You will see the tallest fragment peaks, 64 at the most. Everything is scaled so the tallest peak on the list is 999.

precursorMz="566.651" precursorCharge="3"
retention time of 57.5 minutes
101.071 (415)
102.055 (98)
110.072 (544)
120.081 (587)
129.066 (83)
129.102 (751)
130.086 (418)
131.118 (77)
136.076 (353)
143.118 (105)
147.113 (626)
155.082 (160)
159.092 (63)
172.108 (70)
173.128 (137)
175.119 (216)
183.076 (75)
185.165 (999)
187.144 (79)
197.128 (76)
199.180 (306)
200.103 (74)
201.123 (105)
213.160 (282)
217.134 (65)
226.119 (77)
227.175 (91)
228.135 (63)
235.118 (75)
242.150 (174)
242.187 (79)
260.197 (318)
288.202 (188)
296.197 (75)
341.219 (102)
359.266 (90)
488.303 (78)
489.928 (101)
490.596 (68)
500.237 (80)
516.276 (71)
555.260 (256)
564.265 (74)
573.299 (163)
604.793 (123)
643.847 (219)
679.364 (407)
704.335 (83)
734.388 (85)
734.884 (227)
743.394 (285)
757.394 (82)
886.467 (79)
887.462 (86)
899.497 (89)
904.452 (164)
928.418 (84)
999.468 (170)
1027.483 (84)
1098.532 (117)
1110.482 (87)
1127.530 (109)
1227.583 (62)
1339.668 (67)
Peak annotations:
ion	m/z
Imm-Q	101.071
Imm-E	102.055
y1-H2O	129.102
y1-NH3	130.086
y1	147.113
Imm-W	159.092
a2	185.165
b2	213.160
y2-H2O	242.187
y2	260.197
b3	341.219
y3	359.266
y4	488.303
y11++	643.847
y12++	679.364
y13-H2O++	734.388
y13-NH3++	734.884
y13++	743.394
y7	899.497
b12	1339.668
Candidate sequences:
1. VLQAGSSRPWQEVLK (99%)
Formula: C76H124N22O22; Matched intensity: 49%; Bond coverage: 8 of 14; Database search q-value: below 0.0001; Neutral mass: 1696.931 Da

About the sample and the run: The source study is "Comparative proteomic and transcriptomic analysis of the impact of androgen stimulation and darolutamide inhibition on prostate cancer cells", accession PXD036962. This one is from Homo sapiens. Sample conditions: strain: VCaP; material: prostate cancer cell line. The protein sample was treated with trypsin for digestion. Precursors were fragmented using HCD; instrument: Q Exactive Plus.